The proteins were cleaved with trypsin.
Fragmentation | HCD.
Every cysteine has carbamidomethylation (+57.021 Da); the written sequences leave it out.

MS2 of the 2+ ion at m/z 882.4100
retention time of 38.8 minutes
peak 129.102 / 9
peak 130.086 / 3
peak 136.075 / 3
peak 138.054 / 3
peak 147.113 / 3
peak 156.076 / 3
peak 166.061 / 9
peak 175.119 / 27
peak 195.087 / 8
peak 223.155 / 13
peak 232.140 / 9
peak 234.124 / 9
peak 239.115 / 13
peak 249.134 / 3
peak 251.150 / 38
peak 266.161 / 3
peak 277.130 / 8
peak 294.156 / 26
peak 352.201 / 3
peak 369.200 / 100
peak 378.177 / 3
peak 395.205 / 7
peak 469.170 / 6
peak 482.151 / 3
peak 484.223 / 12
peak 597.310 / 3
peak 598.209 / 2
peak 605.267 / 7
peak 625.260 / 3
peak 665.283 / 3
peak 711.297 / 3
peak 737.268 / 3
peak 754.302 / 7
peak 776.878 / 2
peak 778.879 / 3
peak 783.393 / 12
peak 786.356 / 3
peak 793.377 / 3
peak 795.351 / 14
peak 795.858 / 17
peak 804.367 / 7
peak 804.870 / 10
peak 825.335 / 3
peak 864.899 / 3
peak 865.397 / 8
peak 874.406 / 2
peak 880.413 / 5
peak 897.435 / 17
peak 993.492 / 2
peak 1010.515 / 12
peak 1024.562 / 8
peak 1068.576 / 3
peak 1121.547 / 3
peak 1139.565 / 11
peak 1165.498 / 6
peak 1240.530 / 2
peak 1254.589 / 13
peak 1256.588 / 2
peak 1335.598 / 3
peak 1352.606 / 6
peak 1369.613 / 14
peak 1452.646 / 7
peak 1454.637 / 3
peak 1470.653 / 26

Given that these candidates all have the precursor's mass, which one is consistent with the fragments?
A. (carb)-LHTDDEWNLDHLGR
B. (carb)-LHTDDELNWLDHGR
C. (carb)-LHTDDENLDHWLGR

B, namely (carb)-LHTDDELNWLDHGR. Count of matched b and y ions: 14 for A, 18 for B and 14 for C.

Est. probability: 99%
Peak annotations: 129.102 is a1; 175.119 is y1; 195.087 is HG internal; 232.140 is y2; 239.115 is HT internal; 266.161 is a2; 294.156 is b2; 369.200 is y3; 395.205 is b3; 469.170 is HTDD internal; 484.223 is y4; 597.310 is y5; 625.260 is b5; 754.302 is b6; 783.393 is y6; 786.356 is b13-H2O 2+; 795.351 is b13 2+; 795.858 is y13-NH3 2+; 804.367 is y13 2+; 804.870 is y13 2+ iso1; 880.413 is y7-NH3; 897.435 is y7; 993.492 is y8-NH3; 1010.515 is y8; 1121.547 is y9-H2O; 1139.565 is y9; 1254.589 is y10; 1369.613 is y11; 1452.646 is y12-H2O; 1470.653 is y12